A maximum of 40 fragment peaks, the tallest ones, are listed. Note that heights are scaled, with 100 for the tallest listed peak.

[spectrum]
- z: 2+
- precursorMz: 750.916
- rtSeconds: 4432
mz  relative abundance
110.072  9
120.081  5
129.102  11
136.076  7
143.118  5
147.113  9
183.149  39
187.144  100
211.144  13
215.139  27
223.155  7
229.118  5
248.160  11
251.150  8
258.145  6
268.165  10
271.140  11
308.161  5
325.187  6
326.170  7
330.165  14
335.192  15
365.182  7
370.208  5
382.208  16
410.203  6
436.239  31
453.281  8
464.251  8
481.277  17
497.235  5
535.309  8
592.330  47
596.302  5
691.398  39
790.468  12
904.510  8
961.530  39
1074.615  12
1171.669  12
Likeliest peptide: TLDPLGNVVGVTSTK
Chance of being right: 99%
Formula: C65H113N17O23
Matched intensity: 85%
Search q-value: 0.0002
Cleavage: one end was not made by the enzyme
Stretches of unproven order: T1-L2
Assigned peaks:
y1-H2O 129.102
y1 147.113
int(PL-CO) 183.149
a2 187.144
int(PL) 211.144
b2 215.139
int(LD) 229.118
y2 248.160
int(GVT) 258.145
int(PLG) 268.165
int(GNV) 271.140
int(LDP) 326.170
b3 330.165
y3 335.192
int(GNVV) 370.208
int(PLGN) 382.208
y4 436.239
int(PLGNV) 481.277
y5 535.309
y6 592.330
y7 691.398
y8 790.468
y9 904.510
y10 961.530
y11 1074.615
y12 1171.669

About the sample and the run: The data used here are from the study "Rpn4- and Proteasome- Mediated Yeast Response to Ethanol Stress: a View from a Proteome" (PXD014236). The sample was taken from Saccharomyces cerevisiae. The proteins had been digested by trypsin. Mass spectrometer used: Q Exactive HF.